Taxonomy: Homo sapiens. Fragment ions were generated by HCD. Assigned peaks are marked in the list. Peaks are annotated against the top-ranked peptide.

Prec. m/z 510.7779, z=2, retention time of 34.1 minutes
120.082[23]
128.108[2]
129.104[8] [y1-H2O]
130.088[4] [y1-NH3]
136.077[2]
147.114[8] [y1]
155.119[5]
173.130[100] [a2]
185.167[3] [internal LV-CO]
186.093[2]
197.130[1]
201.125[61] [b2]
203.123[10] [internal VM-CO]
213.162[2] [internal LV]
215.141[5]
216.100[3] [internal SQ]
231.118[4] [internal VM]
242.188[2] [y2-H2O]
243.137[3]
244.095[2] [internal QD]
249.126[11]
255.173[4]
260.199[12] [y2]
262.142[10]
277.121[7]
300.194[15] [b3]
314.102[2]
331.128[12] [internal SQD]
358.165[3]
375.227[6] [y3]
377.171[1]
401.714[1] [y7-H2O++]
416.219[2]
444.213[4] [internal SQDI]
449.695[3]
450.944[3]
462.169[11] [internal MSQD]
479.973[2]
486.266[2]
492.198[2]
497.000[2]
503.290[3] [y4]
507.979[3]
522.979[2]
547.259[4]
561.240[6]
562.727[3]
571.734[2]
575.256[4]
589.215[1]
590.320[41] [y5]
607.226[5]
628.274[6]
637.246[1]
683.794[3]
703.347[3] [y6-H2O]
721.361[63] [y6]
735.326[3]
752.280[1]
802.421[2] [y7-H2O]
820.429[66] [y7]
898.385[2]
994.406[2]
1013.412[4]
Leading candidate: SLVMSQDIK
Confidence in the match: 99%
Modifications: none
Formula: C43H77N11O15S
Precursor mass error: +8.9 ppm
Matched intensity: 75%
Backbone bonds with an ion: 7 of 8
Protein match: ATP-binding cassette sub-family B member 5 (ABCB5, Q2M3G0)
Position in protein: 618-626
Neutral mass: 1019.541 Da